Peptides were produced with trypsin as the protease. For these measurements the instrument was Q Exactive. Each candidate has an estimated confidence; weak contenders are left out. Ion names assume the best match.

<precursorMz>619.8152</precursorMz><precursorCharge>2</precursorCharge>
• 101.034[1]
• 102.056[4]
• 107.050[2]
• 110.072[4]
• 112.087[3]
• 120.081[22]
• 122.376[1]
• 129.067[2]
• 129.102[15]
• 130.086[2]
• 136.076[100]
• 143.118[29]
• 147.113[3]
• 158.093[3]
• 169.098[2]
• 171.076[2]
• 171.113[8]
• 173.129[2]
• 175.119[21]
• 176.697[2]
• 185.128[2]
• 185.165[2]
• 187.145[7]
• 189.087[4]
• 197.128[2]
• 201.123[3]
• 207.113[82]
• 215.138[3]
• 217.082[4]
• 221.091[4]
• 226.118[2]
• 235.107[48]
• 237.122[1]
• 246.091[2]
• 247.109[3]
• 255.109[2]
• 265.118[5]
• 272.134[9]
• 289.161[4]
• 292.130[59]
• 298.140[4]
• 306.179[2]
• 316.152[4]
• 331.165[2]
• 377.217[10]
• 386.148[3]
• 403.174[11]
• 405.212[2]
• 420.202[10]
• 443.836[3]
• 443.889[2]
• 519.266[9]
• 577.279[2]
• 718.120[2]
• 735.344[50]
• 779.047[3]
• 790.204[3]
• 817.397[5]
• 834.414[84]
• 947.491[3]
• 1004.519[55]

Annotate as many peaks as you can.
112.087 [immonium R-NH3] | 136.076 [immonium Y] | 143.118 [int GI-CO] | 158.093 [y1-NH3+] | 171.113 [int GI] | 173.129 [int TV-CO] | 175.119 [y1+] | 189.087 [int DT-CO] | 201.123 [int TV] | 207.113 [a2+] | 217.082 [int DT] | 221.091 [int YG] | 235.107 [b2+] | 246.091 [int MN] | 272.134 [y2-NH3+] | 289.161 [y2+] | 292.130 [b3+] | 298.140 [int VDT-H2O] | 316.152 [int VDT] | 377.217 [a4+] | 403.174 [y3-NH3+] | 405.212 [b4+] | 420.202 [y3+] | 519.266 [y4+] | 735.344 [y6+] | 834.414 [y7+] | 947.491 [y8+] | 1004.519 [y9+]

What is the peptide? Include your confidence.
AYGIVDTVMNR, probability 0.99